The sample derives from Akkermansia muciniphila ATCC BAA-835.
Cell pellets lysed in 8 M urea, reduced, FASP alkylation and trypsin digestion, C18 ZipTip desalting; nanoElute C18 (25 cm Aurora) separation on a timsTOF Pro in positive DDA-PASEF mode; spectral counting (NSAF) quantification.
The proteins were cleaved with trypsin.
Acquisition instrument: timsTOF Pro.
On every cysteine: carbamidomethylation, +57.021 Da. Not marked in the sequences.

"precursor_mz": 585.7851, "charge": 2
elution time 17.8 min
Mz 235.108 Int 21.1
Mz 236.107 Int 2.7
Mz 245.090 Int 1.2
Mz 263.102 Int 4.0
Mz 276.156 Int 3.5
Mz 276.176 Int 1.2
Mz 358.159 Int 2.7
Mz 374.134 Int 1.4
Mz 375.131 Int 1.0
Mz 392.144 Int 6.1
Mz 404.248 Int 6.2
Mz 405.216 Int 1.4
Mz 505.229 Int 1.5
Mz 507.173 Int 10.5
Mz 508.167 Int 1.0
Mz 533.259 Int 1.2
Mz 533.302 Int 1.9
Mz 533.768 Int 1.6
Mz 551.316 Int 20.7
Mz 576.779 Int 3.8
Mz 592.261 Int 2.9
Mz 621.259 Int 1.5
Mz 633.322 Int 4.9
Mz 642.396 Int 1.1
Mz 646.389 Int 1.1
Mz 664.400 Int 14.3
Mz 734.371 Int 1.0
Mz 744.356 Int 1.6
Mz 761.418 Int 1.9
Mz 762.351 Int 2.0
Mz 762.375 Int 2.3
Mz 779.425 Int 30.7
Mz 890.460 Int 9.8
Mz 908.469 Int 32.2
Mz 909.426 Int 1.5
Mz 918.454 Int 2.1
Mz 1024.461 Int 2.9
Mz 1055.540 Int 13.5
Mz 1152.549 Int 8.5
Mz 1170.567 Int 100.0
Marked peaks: a2 = 235.11; b2-H2O = 245.09; b2 = 263.10; y2 = 276.16; EDI internal = 358.16; b3-H2O = 374.13; b3 = 392.14; y3 = 404.25; FEDI internal = 505.23; b4 = 507.17; y4-H2O = 533.30; y4 = 551.32; precursor-H2O^2 = 576.78; y5-H2O = 646.39; y5 = 664.40; y6-H2O = 761.42; y6 = 779.43; y7-H2O = 890.46; y7 = 908.47; b8 = 1024.46; y8 = 1055.54; precursor = 1170.57
Peptide call: DFEDIFKEK
ID confidence: confident, 99%
Modifications: none; Chemical formula: C54H79N11O18; Calculated mass: 1169.5605 Da; Precursor mass error: -4.1 ppm; Matched intensity: 88%; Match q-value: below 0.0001; Protein: Nucleotidyl transferase domain-containing protein (Amuc_0031, B2UL89); Taxon: Akkermansia muciniphila; Neutral mass: 1169.556 Da